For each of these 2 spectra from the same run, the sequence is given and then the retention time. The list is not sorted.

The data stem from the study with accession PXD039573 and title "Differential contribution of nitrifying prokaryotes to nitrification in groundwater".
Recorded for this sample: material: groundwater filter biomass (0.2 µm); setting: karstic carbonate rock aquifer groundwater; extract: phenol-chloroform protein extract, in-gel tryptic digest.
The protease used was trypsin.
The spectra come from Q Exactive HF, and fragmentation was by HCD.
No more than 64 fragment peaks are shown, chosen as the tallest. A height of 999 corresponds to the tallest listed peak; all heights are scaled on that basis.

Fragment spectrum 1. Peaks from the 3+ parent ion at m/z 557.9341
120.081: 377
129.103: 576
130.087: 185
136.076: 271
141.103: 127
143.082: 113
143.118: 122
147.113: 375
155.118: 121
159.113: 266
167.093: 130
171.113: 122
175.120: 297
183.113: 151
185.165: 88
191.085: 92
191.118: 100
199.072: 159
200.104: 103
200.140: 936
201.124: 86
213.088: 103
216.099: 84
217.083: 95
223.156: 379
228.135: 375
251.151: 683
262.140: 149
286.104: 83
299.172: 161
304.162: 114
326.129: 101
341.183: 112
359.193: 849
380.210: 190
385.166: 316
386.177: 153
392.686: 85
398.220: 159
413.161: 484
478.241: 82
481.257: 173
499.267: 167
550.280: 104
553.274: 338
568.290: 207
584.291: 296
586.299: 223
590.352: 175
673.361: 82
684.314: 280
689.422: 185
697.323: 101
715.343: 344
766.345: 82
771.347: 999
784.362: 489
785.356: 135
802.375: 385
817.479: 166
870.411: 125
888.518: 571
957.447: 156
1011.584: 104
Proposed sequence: HLFTSESVSMGHPDK
Conf.: firm, 99%
Matched peaks: F immonium at 120.081; y1-H2O+ at 129.103; y1-NH3+ at 130.087; y1+ at 147.113; int. SE-H2O at 199.072; int. PD at 213.088; int. SE at 217.083; a2+ at 223.156; b2+ at 251.151; y2+ at 262.140; int. MGH at 326.129; y3-H2O+ at 341.183; y3+ at 359.193; b3-H2O+ at 380.210; y7++ at 386.177; b7-H2O++ at 392.686; b3+ at 398.220; int. SMGH at 413.161; y4-H2O+ at 478.241; b4-H2O+ at 481.257; b4+ at 499.267; y5+ at 553.274; b5-H2O+ at 568.290; b5+ at 586.299; y6+ at 684.314; b6+ at 715.343; y7+ at 771.347; b7-H2O+ at 784.362; b7+ at 802.375; y8+ at 870.411; y9+ at 957.447
RT (min): 26.9

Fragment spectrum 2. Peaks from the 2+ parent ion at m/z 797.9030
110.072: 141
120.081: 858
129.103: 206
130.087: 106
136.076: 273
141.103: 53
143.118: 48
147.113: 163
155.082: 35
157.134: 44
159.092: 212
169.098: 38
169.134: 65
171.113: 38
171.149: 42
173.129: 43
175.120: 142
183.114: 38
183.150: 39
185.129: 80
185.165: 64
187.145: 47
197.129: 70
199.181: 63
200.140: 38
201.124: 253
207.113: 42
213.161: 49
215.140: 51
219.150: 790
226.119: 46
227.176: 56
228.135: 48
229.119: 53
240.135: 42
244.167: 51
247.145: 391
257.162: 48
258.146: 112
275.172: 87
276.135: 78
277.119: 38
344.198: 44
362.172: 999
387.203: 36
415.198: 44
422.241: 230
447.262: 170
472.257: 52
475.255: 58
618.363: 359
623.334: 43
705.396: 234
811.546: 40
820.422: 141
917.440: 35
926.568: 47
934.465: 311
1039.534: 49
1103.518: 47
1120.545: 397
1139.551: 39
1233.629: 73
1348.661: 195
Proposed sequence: FVDIWNN(+0.98)SPVFQK
Conf.: firm, 99%
Matched peaks: F immonium at 120.081; y1-H2O+ at 129.103; y1-NH3+ at 130.087; y1+ at 147.113; W immonium at 159.092; int. PV-CO at 169.134; int. PV at 197.129; int. DI-CO at 201.124; a2+ at 219.150; int. DI at 229.119; b2+ at 247.145; y2-H2O+ at 257.162; y2-NH3+ at 258.146; y2+ at 275.172; int. FQ at 276.135; y6-H2O++ at 344.198; b3+ at 362.172; int. DIW at 415.198; y3+ at 422.241; a4+ at 447.262; int. PVFQ at 472.257; b4+ at 475.255; y5+ at 618.363; y6+ at 705.396; y7+ at 820.422; y8-NH3+ at 917.440; y8+ at 934.465; y9-NH3+ at 1103.518; y9+ at 1120.545; y10+ at 1233.629; y11+ at 1348.661
RT (min): 65.1